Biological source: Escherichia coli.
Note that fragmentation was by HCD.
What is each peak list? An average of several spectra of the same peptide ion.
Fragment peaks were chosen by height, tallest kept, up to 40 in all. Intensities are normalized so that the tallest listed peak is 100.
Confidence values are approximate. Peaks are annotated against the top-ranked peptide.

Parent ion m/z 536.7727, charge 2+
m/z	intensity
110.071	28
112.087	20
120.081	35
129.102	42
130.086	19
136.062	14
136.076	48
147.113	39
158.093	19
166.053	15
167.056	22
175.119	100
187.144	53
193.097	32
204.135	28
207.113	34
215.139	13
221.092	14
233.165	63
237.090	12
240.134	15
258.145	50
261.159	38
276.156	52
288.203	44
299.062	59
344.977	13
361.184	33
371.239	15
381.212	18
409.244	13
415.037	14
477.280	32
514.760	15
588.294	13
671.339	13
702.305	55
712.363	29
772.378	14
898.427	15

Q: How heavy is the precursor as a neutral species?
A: M = (m/z − 1.00728) × 2 = 1071.531 Da.

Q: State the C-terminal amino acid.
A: Arginine, symbol R.

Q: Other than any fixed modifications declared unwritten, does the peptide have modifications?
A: The answer is no.

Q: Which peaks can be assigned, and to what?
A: 175.119 y1 +R; 361.184 y3 +AD; 702.305 y6 +PED; 215.139 b2 +TL; 371.239 b3 +R; 712.363 b6 +PED; 898.427 b8 +AD; 158.093 y1-NH3; 187.144 a2; 112.087 R-NH3 immonium

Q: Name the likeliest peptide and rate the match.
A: TLRPEDADR (prob. 99%)

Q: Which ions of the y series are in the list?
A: y1, y3 and y6.

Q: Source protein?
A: Exodeoxyribonuclease I (sbcB, P04995), residues 314 to 322.